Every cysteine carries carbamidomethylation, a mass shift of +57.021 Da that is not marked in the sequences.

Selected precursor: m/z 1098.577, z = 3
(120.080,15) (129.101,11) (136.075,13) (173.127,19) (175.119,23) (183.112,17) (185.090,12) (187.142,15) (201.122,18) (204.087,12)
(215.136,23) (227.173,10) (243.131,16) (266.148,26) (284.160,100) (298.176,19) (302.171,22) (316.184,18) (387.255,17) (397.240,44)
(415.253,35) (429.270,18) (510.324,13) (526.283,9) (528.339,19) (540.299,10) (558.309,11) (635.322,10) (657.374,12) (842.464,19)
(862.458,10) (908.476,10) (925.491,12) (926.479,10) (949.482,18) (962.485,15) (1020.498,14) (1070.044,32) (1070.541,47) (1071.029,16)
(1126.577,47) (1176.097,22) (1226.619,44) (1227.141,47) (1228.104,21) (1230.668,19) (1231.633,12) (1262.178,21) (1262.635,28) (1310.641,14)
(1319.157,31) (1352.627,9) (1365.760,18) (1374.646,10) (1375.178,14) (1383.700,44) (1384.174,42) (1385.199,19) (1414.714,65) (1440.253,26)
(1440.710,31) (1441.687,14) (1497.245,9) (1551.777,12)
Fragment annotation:
mz,ion
175.119,y1 +R
635.322,y5
862.458,y8 +GGI
949.482,y9 +S
1230.668,y12 +PLA
1551.777,y15 +HPS
962.485,y19++
1070.044,y21++ +SQ
1126.577,y22++ +L
1176.097,y23++ +V
1226.619,y24++ +T
1319.157,y26++ +NA
1383.700,y27++ +E
1440.253,y28++ +L
201.122,b2 +VT
302.171,b3 +T
415.253,b4 +L
528.339,b5 +L
657.374,b6 +E
842.464,b8 +NA
558.309,y11-H2O++
1310.641,y26-NH3++
1375.178,y27-NH3++
183.112,b2-H2O
284.160,b3-H2O
397.240,b4-H2O
510.324,b5-H2O
925.491,b9-H2O
926.479,b9-NH3
173.127,a2
185.090,internal PS
227.173,internal LL
298.176,internal SPL
316.184,internal TTL
429.270,internal TTLL
120.080,imm. F
1070.541,y21++ 13C
Peptide matches:
- VTTLLENATVLSQSGLDHPSPLASGGIFQNAR | very high, 99%
Molecular formula: C143H233N41O48 | Explained intensity: 62% | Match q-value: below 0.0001 | Precursor neutral mass: 3292.709 Da

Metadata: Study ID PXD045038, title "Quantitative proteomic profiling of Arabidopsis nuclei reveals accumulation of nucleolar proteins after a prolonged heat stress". Organism of origin: Arabidopsis thaliana. Recorded for this sample: strain: Col-0; material: seedling nuclei; time: 15-day-old seedlings; medium: MS medium with 1% sucrose; extract: nuclear protein extract. Protein digestion was performed with trypsin. The mass spectrometer was Q Exactive Plus.